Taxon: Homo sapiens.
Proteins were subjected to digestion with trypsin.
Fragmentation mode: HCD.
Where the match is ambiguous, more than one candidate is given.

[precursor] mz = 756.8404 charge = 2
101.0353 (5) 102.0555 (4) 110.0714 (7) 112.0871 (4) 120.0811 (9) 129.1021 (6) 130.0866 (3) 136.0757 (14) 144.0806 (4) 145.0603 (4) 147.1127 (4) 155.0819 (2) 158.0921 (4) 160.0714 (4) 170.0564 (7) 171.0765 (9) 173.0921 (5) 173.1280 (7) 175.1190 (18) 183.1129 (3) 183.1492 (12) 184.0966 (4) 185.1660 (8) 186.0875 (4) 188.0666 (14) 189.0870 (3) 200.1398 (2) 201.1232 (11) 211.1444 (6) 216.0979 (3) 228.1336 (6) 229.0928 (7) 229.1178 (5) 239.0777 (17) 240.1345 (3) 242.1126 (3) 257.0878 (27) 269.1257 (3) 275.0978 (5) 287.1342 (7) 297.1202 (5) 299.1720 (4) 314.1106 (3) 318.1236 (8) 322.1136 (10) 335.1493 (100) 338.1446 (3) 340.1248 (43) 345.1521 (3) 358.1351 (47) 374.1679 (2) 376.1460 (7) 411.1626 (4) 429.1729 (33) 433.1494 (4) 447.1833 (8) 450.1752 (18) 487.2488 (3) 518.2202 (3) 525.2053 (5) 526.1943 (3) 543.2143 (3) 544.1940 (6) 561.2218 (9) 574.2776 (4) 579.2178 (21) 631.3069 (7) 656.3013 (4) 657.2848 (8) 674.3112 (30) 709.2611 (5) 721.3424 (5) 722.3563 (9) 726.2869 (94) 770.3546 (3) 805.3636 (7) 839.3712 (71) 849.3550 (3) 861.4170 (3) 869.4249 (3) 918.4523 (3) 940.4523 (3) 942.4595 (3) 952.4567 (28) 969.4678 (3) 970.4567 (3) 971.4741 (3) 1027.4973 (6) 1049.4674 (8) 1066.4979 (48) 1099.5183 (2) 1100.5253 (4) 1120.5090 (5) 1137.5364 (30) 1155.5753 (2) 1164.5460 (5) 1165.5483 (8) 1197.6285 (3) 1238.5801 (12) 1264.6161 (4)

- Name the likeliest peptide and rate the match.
  [Carbamyl]-GSSTANLIFEDC[Carbamidomethyl]R [confident]

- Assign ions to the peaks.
  335.1493 → y2
726.2869 → y5
839.3712 → y6
1066.4979 → y8
358.1351 → b4-H2O
429.1729 → b5-H2O
1137.5364 → y9
674.3112 → b7
952.4567 → y7
257.0878 → b3-H2O
579.2178 → y4
175.1190 → y1
450.1752 → y3
188.0666 → b2
1238.5801 → y10
561.2218 → b6
120.0811 → Imm-F
171.0765 → internal ST-H2O
657.2848 → b7-NH3
447.1833 → b5
318.1236 → y2-NH3
1049.4674 → y8-NH3
170.0564 → b2-H2O
376.1460 → b4
287.1342 → internal TAN
544.1940 → b6-NH3
228.1336 → internal NL
173.0921 → internal TA
101.0353 → b1
275.0978 → b3
709.2611 → y5-NH3
1120.5090 → y9-NH3
160.0714 → a2
433.1494 → y3-NH3
102.0555 → Imm-E
299.1720 → internal ANL
656.3013 → b7-H2O
158.0921 → y1-NH3
112.0871 → Imm-R-NH3
186.0875 → internal AN
543.2143 → b6-H2O
189.0870 → internal ST
269.1257 → internal TAN-H2O
374.1679 → internal STAN
200.1398 → internal NL-CO
155.0819 → internal TA-H2O